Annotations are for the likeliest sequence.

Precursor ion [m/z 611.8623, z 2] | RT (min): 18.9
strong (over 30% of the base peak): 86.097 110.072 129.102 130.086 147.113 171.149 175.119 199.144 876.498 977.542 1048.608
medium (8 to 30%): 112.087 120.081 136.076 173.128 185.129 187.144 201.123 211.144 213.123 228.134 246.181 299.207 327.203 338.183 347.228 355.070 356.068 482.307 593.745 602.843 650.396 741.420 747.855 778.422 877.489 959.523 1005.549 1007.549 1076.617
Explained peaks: y1 at 147.113; y2 at 246.181; y3 at 347.228; y7 at 741.420; b2 at 213.123; b4 at 482.307; b6 at 650.396; b8 at 876.498; b9 at 977.542; b10 at 1076.617; y1-18 at 129.102; y1-17 at 130.086; b9-18 at 959.523; a2 at 185.129; a10 at 1048.608; immonium L/I at 86.097; immonium R-17 at 112.087
Peptide call: [+26.0157]-VSIRPAPETVK
P(correct): 0.80
Other candidates: something unlisted - 0.20
Observed mass: 1221.710 Da

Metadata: The sample was taken from Plasmodium falciparum 3D7. The sample: material: asexual blood-stage parasites (saponin-isolated); extract: anti-HA immunoprecipitate. The protein sample was treated with trypsin for digestion. Spectra were recorded on Q Exactive HF using HCD fragmentation.